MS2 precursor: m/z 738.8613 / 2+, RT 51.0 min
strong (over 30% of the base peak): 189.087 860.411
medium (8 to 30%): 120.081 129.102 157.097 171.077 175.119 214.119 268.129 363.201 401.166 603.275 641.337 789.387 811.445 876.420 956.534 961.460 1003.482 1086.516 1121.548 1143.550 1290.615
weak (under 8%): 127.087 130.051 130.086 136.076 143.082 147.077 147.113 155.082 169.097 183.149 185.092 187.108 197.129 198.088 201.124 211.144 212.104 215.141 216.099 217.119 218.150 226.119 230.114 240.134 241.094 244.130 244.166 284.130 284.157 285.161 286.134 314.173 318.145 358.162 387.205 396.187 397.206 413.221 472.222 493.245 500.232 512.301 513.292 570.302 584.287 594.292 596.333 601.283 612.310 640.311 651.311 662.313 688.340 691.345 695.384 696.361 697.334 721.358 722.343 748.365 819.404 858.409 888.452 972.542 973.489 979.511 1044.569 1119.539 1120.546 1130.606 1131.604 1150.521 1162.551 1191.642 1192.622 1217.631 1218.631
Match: GGVIM(ox)DVTNAEQAR
Match probability: 0.90
PTMs: oxidation on M5 | Chemical formula: C59H101N19O23S | Monoisotopic mass: 1475.7038 Da | Precursor mass error: +2.8 ppm | Explained intensity: 9% | Bonds covered: 7 of 13 | Source protein: pyridoxal 5'-phosphate synthase (glutamine hydrolyzing) (SNZ1, A0ABP0BXY1) | Position in protein: 50-63 | Observed mass: 1475.708 Da | Order not fixed by the main ion series: G1-V3, N9-A13
Peak annotations:
175.119	y1
888.452	y8
1003.482	y9
1150.521	y10
214.119	b3
688.340	b7
789.387	b8
493.245	y9-18(2+)
1086.516	y10-64

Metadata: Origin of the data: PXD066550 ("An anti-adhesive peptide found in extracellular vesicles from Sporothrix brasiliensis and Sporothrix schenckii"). The sample originates from Sporothrix sp. Extracellular vesicles were isolated from two sporotrichosis agents, Sporothrix brasiliensis and Sporothrix schenckii, grown on solid medium, and their protein cargo was characterised by label-free proteomics to find shared and species-specific components. Three biological replicates per species were run, mostly in technical duplicate. Digested with trypsin. Spectra were recorded on Orbitrap Exploris 480 using HCD fragmentation.